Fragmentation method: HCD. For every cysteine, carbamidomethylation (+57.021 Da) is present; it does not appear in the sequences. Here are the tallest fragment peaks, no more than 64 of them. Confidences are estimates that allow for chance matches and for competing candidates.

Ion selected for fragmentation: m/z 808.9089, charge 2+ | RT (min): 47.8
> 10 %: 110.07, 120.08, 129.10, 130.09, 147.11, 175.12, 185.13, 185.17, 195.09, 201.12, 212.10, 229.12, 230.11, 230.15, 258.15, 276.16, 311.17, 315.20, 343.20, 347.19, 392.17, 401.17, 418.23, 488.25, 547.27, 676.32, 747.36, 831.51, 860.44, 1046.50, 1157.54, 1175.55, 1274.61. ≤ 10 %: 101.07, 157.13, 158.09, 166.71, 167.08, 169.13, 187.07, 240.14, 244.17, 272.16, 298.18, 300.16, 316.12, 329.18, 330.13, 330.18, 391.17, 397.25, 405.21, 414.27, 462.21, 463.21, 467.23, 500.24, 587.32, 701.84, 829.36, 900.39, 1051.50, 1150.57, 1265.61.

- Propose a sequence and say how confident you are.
  ASALVEGEIAEEAAEK
Confidence: confident, 99%
Other candidates: none

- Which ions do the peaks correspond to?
  y1-H2O at 129.10, y1-NH3 at 130.09, y1 at 147.11, internal AL-CO at 157.13, internal AL at 185.13, internal EG at 187.07, internal VE-CO at 201.12, b3-H2O at 212.10, internal VE at 229.12, b3 at 230.11, y2-H2O at 258.15, internal SAL at 272.16, y2 at 276.16, internal GEI at 300.16, a4 at 315.20, internal EGE at 316.12, y3-H2O at 329.18, internal AEE at 330.13, b4 at 343.20, y3 at 347.19, internal AEEA at 401.17, y4 at 418.23, y5 at 547.27, y6 at 676.32, y7 at 747.36, y8 at 860.44, y10 at 1046.50, y11-H2O at 1157.54, y11 at 1175.55, y12 at 1274.61

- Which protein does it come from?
  Caveolae-associated protein 2 (CAVIN2, O95810), residues 343 to 358.

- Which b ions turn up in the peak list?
  b3 and b4.

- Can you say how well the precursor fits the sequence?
  Referenced to the computed m/z of 808.9043, the error is +5.7 ppm.

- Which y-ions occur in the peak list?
  y1, y2, y3, y4, y5, y6, y7, y8, y10, y11 and y12.